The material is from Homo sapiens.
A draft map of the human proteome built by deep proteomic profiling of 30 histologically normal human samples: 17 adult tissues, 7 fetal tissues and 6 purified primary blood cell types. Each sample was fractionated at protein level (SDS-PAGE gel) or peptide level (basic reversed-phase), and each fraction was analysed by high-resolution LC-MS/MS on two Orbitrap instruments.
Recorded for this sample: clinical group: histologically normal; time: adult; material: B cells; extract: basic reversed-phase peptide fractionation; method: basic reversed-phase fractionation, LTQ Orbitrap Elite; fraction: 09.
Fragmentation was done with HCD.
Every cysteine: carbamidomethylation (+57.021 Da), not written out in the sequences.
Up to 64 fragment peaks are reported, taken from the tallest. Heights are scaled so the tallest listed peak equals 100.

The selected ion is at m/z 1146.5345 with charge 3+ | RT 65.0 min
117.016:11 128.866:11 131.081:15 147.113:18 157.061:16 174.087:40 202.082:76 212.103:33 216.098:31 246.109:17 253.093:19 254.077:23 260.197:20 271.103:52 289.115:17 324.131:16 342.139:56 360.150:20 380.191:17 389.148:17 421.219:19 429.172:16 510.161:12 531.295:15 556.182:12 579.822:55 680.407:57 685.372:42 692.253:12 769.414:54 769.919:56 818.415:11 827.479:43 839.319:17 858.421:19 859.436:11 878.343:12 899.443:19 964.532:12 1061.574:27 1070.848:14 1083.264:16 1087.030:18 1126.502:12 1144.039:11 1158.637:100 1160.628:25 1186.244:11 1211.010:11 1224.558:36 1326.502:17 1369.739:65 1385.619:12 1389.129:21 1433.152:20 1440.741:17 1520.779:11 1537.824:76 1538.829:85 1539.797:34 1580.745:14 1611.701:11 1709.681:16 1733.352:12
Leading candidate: NSSASQSTDLCDFSGDLDPAPNPPHFPSHVIK, 90%
Formula: C148H221N41O52S; Protein's organism: Homo sapiens
Peaks accounted for: y1 at 147.113 | a2 at 174.087 | b2 at 202.082 | internal PN at 212.103 | internal SQ at 216.098 | internal SSA at 246.109 | y2 at 260.197 | b3-H2O at 271.103 | b3 at 289.115 | b4-H2O at 342.139 | b4 at 360.150 | internal PAPN at 380.191 | internal DLC at 389.148 | internal PSHV at 421.219 | b5-H2O at 429.172 | internal CDFS at 510.161 | y9++ at 531.295 | y10++ at 579.822 | y6 at 680.407 | y12++ at 685.372 | y14++ at 769.414 | y14++ isotope at 769.919 | y15-NH3++ at 818.415 | y7 at 827.479 | b9 at 878.343 | y8 at 964.532 | y9 at 1061.574 | y10 at 1158.637 | y12 at 1369.739 | y14-NH3 at 1520.779 | y14 at 1537.824 | y14 isotope at 1538.829